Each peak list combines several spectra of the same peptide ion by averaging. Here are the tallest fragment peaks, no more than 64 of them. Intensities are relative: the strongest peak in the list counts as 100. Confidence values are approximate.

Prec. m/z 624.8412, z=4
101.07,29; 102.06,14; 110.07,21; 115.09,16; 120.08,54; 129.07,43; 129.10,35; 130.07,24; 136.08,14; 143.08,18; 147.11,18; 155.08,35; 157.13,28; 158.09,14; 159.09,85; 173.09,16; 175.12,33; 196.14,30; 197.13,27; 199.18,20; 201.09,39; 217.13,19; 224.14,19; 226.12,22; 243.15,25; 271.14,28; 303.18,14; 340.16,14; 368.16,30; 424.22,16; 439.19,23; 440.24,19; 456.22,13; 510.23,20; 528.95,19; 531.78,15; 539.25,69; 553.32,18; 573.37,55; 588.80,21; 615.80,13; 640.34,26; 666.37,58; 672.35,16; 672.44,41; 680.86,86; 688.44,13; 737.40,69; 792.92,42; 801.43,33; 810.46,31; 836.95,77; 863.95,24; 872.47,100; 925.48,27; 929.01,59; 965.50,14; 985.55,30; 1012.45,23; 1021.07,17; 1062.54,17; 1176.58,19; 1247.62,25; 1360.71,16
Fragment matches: 872.47 y15++, 680.86 y11++, 836.95 y14++, 737.40 y12++, 929.01 y16++, 129.07 b2, 792.92 y13-NH3++, 175.12 y1, 801.43 y13++, 810.46 y6, 985.55 y17++, 368.16 b5-NH3, 101.07 a2, 271.14 b4, 925.48 y7, 640.34 b8, 243.15 a4, 1247.62 y10, 863.95 y15-NH3++, 439.19 b6-NH3, 110.07 Imm-H, 588.80 y9++, 510.23 b7-NH3, 440.24 y3, 1176.58 y9, 143.08 int AA, 553.32 y4, 1062.54 y8, 1021.07 y18++, 1360.71 y11, 672.35 y11-NH3++, 115.09 int AA-CO, 531.78 y8++, 303.18 y2, 158.09 y1-NH3, 102.06 Imm-E, 615.80 y10-NH3++, 456.22 b6
Peptide: AGAANAALLAAQILANHDKELHQR
Confidence: 99%
Monoisotopic mass: 2495.3357 Da | Backbone bonds with an ion: 19 of 23 | Order not fixed by the main ion series: A1-G2, N5-A6, K19-E20

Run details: The specimen is from Escherichia coli. The method of fragmentation was HCD.